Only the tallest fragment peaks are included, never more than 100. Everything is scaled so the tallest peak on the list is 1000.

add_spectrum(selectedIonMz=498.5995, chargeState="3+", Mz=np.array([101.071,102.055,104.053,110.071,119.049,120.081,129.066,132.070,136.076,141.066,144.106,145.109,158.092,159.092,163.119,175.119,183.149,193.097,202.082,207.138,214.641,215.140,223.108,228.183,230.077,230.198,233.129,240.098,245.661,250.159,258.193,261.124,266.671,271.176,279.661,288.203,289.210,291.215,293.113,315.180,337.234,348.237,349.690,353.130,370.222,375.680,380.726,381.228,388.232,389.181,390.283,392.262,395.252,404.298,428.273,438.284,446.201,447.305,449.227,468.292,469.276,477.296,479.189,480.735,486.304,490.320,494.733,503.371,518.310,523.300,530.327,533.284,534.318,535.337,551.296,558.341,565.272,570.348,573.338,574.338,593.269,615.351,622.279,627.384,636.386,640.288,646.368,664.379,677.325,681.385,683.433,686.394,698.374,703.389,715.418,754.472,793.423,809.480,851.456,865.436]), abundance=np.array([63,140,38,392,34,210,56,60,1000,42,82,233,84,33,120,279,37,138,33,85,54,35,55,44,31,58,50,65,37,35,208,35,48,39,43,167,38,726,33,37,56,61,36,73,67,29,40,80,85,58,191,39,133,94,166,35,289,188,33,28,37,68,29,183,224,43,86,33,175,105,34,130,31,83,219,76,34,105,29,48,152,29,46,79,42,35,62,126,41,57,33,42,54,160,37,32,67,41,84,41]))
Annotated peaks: {"E immonium": 102.055, "H immonium": 110.071, "Y immonium": 136.076, "whole tag": 145.109, "y1-17": 158.092, "y1": 175.119, "a1": 230.198, "b1": 258.193, "y2-17": 271.176, "b3(2+)": 279.661, "y2": 288.203, "b4(2+)": 315.180, "b5-18(2+)": 349.690, "b2": 395.252, "y4-18": 468.292, "y4-17": 469.276, "y4": 486.304, "y5": 615.351, "b5-18": 698.374, "y7": 865.436}
Rank 1: (+144.10)-LHYASYEPTIR
Match confidence: almost certain
Other possibilities: n/a
Elemental formula: C66[13C]3H104N17[15N]O19
Mass error: -2.0 ppm
Matched intensity: 33%
Bond coverage: 8 of 10
Source protein: Sperm-associated antigen 16 protein (Spag16, Q8K450)

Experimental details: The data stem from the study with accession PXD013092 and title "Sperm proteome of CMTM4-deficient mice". The biological material was derived from Mus musculus. Experimental condition: material: sperm; itraq mix: Cmtm4 knockout and wild type. Digestion protease: trypsin. What were the spectra measured on? Q Exactive.